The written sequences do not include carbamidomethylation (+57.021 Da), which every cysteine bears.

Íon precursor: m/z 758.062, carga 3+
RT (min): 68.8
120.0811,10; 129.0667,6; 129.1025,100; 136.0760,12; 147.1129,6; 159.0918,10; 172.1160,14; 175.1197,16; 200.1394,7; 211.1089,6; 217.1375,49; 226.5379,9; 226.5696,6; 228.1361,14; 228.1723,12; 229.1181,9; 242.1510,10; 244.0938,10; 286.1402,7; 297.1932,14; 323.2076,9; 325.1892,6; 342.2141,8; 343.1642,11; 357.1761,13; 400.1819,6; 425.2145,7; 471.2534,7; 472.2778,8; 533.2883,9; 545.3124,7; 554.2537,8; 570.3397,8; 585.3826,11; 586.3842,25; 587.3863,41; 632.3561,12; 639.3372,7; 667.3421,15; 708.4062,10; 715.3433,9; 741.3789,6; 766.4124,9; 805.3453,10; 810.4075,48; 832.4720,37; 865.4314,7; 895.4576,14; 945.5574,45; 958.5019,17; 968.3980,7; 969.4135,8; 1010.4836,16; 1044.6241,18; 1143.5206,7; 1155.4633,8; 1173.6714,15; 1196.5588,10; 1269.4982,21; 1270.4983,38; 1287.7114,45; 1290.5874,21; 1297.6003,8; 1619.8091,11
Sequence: AGLDPAKPPKTWDEVLEYSR
Probability: 90%
Matched intensity: 26%
Bond coverage: 13 of 19
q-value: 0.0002
Taxon: Fervidobacterium pennivorans
Neutral mass: 2271.164 Da
Residues whose order the peaks leave open: A1-G2, P5-K7, P8-K10, Y18-S19
Fragment matches: 129.0667: b2, 136.0760: imm Y, 159.0918: imm W, 175.1197: y1, 242.1510: b3, 286.1402: int GLD, 297.1932: int PAK, 323.2076: int KPP, 357.1761: b4, 425.2145: y3, 554.2537: y4, 667.3421: y5, 766.4124: y6, 810.4075: y13^2, 895.4576: y7, 958.5019: y16^2, 1010.4836: y8, 1196.5588: y9, 1297.6003: y10, 1619.8091: y13

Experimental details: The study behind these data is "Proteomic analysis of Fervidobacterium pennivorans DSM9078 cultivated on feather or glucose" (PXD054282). Sample species: Fervidobacterium pennivorans DSM 9078. enzyme=trypsin. Spectra were acquired on Orbitrap Exploris 480.